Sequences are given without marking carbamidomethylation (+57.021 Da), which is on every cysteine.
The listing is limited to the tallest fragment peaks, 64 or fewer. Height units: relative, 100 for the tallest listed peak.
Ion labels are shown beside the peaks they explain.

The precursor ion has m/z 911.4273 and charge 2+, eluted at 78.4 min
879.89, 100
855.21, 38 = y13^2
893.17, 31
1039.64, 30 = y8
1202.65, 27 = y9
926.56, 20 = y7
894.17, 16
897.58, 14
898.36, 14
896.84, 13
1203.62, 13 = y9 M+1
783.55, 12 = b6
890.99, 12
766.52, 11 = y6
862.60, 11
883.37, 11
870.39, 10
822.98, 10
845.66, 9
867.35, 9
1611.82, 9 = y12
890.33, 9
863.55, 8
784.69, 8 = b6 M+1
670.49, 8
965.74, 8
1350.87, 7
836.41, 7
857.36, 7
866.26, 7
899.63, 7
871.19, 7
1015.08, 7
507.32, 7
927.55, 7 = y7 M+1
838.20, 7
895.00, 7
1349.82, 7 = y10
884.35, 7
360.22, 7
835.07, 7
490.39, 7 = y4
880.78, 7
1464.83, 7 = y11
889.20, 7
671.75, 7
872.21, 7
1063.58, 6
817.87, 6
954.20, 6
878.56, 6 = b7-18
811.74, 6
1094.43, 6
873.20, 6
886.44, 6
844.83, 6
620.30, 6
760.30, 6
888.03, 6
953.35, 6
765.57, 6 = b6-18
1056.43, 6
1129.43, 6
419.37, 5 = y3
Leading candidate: IPFDFYLCEM[+15.9949]AFPR
Conf.: 90%
Mods: oxidation on M10
Elemental formula: C86H120N18O22S2
Calculated monoisotopic mass: 1820.8266 Da
Intensity explained: 30%
Bonds covered: 10 of 13
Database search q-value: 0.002
Protein: Interleukin enhancer-binding factor 2 (ILF2, Q12905)
Observed mass: 1820.840 Da
Specificity: one end was not made by the enzyme
Residues whose order the peaks leave open: E9-M10, F12-R14

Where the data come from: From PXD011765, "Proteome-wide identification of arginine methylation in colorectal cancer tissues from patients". Material from Homo sapiens was analysed. Sample details: material: colon tumour tissue, pooled from 10 patients; clinical group: colorectal cancer stage II and III. The protease here was trypsin. Precursors were fragmented using CID; instrument: LTQ Orbitrap Velos. Expect fragment mass errors of up to 0.5 m/z.